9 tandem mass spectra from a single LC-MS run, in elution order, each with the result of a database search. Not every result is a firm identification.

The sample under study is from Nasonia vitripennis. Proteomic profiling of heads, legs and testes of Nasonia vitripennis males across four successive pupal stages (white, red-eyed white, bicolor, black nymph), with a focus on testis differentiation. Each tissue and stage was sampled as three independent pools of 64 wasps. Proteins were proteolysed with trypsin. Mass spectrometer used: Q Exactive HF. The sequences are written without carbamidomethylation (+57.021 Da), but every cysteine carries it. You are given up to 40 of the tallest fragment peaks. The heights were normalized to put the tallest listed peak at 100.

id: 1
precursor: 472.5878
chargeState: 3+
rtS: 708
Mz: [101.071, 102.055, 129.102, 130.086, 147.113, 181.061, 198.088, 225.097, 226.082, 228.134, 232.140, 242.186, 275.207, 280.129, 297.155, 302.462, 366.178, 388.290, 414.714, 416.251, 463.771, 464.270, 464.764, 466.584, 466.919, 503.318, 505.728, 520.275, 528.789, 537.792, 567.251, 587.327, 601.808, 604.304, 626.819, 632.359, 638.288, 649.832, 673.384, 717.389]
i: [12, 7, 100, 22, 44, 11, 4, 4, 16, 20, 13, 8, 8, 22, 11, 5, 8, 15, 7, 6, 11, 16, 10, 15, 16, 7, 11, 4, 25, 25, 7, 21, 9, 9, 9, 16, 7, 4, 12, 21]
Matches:
1) QNVENAKEDIKK | confident, 99%
Modified residues: none | Molecular formula: C59H102N18O22 | Mass error: -0.0 ppm | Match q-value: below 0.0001 | Order not shown by the fragments: Q1-N2, E4-N5, A6-K7
Assigned peaks: a1 at 101.071; immonium E at 102.055; y1-H2O at 129.102; y1-NH3 at 130.086; y1 at 147.113; b2-H2O at 225.097; b2-NH3 at 226.082; internal IK at 242.186; y2 at 275.207; y3 at 388.290; y7^2+ at 416.251; y8-H2O^2+ at 464.270; prec-H2O^3+ at 466.584; prec-H2O^3+ isotope at 466.919; y4 at 503.318; b9-H2O^2+ at 505.728; y9-H2O^2+ at 528.789; y9^2+ at 537.792; b5-H2O at 567.251; y10^2+ at 587.327; y5 at 632.359; b6-H2O at 638.288

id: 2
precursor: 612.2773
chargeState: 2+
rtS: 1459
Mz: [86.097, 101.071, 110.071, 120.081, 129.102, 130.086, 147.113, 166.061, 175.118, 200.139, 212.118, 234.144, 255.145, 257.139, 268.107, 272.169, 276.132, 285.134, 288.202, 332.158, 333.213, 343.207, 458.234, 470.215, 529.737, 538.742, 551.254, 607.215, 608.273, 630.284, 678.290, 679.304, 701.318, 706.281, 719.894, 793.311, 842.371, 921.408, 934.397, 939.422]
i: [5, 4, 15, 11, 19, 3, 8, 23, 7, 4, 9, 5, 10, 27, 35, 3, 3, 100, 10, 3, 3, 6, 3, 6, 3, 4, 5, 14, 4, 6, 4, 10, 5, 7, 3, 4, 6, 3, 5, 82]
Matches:
1) FHPYACDVSK | confident, 99%
Modified residues: only the fixed ones | Molecular formula: C55H78N14O16S | Mass error: -3.3 ppm | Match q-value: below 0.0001 | Order not shown by the fragments: C6-D7
Assigned peaks: immonium H at 110.071; immonium F at 120.081; y1-H2O at 129.102; y1-NH3 at 130.086; y1 at 147.113; y2 at 234.144; a2 at 257.139; b2 at 285.134; internal PYA at 332.158; y3 at 333.213; y8^2+ at 470.215; y9-H2O^2+ at 529.737; y9^2+ at 538.742; internal PYACD at 607.215; y5 at 608.273; y6 at 679.304; internal PYACDV at 706.281; y7 at 842.371; y8-H2O at 921.408; y8 at 939.422

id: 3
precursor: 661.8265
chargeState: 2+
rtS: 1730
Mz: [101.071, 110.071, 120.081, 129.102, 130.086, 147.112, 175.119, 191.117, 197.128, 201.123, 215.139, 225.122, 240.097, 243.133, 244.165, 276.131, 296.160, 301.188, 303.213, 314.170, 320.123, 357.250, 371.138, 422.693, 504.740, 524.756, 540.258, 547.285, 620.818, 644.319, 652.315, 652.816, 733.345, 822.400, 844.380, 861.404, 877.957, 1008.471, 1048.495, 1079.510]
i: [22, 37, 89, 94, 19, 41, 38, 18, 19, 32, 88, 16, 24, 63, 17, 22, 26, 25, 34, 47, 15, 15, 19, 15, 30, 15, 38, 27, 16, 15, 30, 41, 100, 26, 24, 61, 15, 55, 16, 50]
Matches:
1) ELAFQADEDRK via the M+1 peak | fairly confident, 90%
Modified residues: none | Molecular formula: C56H88N16O21 | Order not shown by the fragments: E1-L2, A6-D7, E8-D9
Assigned peaks: immonium Q at 101.071; immonium F at 120.081; y1-H2O at 129.102; y1-NH3 at 130.086; y1 at 147.112; a2 at 215.139; b2-H2O at 225.122; b2 at 243.133; internal FQ at 276.131; b3-H2O at 296.160; y2 at 303.213; b3 at 314.170; y7-NH3^2+ at 422.693; y8^2+ at 504.740; y9^2+ at 540.258; y4 at 547.285; prec-H2O^2+ at 652.315; prec-H2O^2+ isotope at 652.816; y6 at 733.345; y7-NH3 at 844.380; y7 at 861.404; y8 at 1008.471; y9 at 1079.510

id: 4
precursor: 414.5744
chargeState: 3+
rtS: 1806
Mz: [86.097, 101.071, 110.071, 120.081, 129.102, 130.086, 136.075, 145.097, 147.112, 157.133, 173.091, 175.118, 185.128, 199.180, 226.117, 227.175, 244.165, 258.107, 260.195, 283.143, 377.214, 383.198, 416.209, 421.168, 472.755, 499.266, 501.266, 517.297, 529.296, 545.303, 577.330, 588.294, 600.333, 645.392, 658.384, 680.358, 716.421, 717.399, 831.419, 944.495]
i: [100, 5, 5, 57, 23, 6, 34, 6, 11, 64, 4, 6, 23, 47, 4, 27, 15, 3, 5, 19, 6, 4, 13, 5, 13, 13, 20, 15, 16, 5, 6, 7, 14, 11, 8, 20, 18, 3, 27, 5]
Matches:
1) ALLIDKDQTPK | confident, 99%
Modified residues: none | Molecular formula: C55H96N14O18 | Mass error: -1.1 ppm | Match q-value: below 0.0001 | Order not shown by the fragments: A1-L2, D5-K6, D7-T9
Assigned peaks: immonium L/I at 86.097; immonium Q at 101.071; y1-H2O at 129.102; y1-NH3 at 130.086; y1 at 147.112; a2 at 157.133; b2 at 185.128; internal LL-CO at 199.180; internal LL at 227.175; y2 at 244.165; y7^2+ at 416.209; y8^2+ at 472.755; y9^2+ at 529.296; y10-NH3^2+ at 577.330; y5 at 588.294; y7 at 831.419; y8 at 944.495

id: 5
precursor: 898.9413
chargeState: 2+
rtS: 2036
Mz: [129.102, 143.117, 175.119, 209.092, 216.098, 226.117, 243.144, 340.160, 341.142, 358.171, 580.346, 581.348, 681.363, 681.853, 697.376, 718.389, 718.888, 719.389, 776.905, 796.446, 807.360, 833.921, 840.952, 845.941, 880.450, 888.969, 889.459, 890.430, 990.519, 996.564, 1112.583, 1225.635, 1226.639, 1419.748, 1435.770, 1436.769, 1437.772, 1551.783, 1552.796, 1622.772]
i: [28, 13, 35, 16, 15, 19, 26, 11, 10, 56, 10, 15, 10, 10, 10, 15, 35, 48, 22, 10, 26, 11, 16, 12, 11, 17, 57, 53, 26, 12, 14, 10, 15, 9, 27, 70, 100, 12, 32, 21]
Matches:
1) RYVGESDSQITTVADR | tentative, 60%
Assigned peaks: y1 at 175.119; b7 at 807.360; prec-NH3^2+ at 890.430; y9 at 990.519; b15 at 1622.772

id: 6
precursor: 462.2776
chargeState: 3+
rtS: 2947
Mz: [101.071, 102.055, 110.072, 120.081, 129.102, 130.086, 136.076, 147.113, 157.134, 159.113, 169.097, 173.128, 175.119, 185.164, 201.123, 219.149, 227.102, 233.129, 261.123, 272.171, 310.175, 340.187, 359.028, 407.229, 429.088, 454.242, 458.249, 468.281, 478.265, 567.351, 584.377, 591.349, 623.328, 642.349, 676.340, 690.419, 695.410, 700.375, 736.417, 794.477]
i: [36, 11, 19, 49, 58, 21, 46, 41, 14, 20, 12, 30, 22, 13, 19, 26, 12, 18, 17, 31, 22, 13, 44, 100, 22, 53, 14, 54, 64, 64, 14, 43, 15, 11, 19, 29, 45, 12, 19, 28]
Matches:
1) KPEIVQVIAPYK | confident, 99%
Modified residues: none | Molecular formula: C66H109N15O17 | Mass error: -1.2 ppm | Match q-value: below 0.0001 | Order not shown by the fragments: K1-I4
Assigned peaks: immonium Q at 101.071; immonium E at 102.055; y1-H2O at 129.102; y1-NH3 at 130.086; immonium Y at 136.076; y1 at 147.113; b3-H2O^2+ at 169.097; internal PE at 227.102; internal PY-CO at 233.129; internal PY at 261.123; y2 at 310.175; internal PEI at 340.187; y3 at 407.229; b4 at 468.281; y4 at 478.265; b5 at 567.351; y5 at 591.349; y6 at 690.419; b6 at 695.410; b7 at 794.477

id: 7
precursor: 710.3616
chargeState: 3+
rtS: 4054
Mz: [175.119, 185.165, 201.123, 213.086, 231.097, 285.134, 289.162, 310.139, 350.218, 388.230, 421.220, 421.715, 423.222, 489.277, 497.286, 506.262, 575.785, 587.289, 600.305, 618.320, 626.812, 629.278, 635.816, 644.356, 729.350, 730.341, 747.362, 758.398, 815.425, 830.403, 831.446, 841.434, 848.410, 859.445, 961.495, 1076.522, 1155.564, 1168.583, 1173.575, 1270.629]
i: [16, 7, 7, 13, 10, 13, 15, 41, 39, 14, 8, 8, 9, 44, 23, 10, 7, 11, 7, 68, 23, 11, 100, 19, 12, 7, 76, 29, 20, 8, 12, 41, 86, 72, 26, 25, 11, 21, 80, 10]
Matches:
1) IVHFFNTPPDLTEETVNR | confident, 99%
Modified residues: none | Molecular formula: C96H145N25O30 | Mass error: +1.9 ppm | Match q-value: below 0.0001 | Order not shown by the fragments: I1-H3
Assigned peaks: y1 at 175.119; a2 at 185.165; internal TV at 201.123; internal PD at 213.086; internal TE at 231.097; internal HF at 285.134; y2 at 289.162; internal PPD at 310.139; b3 at 350.218; y3 at 388.230; b7-H2O^2+ at 421.220; b7-NH3^2+ at 421.715; internal PPDL at 423.222; y4 at 489.277; b4 at 497.286; b10-H2O^2+ at 575.785; y10^2+ at 587.289; y5-H2O at 600.305; y5 at 618.320; y11-H2O^2+ at 626.812; y11^2+ at 635.816; b5 at 644.356; y6-H2O at 729.350; y6-NH3 at 730.341; y6 at 747.362; b6 at 758.398; y7-H2O at 830.403; a7 at 831.446; b7-H2O at 841.434; y7 at 848.410; b7 at 859.445; y8 at 961.495; y9 at 1076.522; y10-H2O at 1155.564; b10 at 1168.583; y10 at 1173.575; y11 at 1270.629

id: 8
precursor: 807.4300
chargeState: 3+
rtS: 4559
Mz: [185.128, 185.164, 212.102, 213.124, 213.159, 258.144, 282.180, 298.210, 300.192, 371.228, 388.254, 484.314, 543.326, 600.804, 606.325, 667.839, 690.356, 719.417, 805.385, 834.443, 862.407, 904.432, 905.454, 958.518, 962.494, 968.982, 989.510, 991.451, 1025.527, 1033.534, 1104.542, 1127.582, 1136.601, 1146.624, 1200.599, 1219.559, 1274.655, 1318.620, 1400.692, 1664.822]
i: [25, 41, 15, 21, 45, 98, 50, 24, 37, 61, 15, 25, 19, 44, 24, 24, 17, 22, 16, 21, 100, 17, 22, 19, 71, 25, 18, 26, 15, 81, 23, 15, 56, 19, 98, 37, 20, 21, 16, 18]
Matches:
1) SAVLISGKPNCFIAGADISMLQK | confident, 99%
Modified residues: only the fixed ones | Molecular formula: C106H178N28O32S2 | Mass error: +3.2 ppm | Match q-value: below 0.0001 | Order not shown by the fragments: S1-V3, S6-K8, P9-C11, G15-A16, S19-M20, L21-K23
Assigned peaks: b3 at 258.144; b4 at 371.228; y3 at 388.254; b5 at 484.314; y5 at 606.325; y6 at 719.417; y7 at 834.443; y9 at 962.494; y18^2+ at 968.982; y19^2+ at 1025.527; y10 at 1033.534; b11 at 1127.582; y11 at 1146.624; b12 at 1274.655; y15 at 1664.822
Probably mixed in: LVSLPNALDM[Oxidation]PLTGR/2 at m/z 806.94, with b2 at 213.159; b3 at 300.192; y5 at 543.326; y6 at 690.356; y7 at 805.385; y9 at 989.510; y11 at 1200.599

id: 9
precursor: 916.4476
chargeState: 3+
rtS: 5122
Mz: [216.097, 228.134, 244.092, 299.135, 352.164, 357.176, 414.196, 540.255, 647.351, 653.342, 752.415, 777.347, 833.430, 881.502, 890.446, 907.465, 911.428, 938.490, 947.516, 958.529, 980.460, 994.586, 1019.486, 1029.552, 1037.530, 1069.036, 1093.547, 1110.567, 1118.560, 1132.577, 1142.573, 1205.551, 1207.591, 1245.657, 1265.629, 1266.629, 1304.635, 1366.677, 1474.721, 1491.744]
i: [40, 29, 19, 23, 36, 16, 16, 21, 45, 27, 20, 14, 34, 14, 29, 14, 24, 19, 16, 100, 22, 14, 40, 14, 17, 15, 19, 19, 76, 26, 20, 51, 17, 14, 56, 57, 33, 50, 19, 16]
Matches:
1) NTTFFTGDKPGM[Oxidation]LDILM[Oxidation]WPFVER | fairly confident, 90%
Modified residues: oxidation on M12 and oxidation on M17 | Molecular formula: C126H187N29O36S2 | Mass error: +2.7 ppm | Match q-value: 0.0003 | Order not shown by the fragments: N1-T2, T3-F4, T6-I15, P19-R23
Assigned peaks: b2 at 216.097; b3-H2O at 299.135; y5 at 647.351; y6 at 833.430; y7 at 980.460; y8-CH4SO at 1029.552; y18^2+ at 1069.036; y8 at 1093.547; y19-CH4SO^2+ at 1110.567; y19^2+ at 1142.573; y20-NH3^2+ at 1207.591; y21^2+ at 1266.629; y10-NH3 at 1304.635
Probably mixed in: FGFLTFCPTNLGTTVR/2 at m/z 915.97, with b3 at 352.164; y9 at 958.529; y10 at 1118.560; y11 at 1265.629; y12 at 1366.677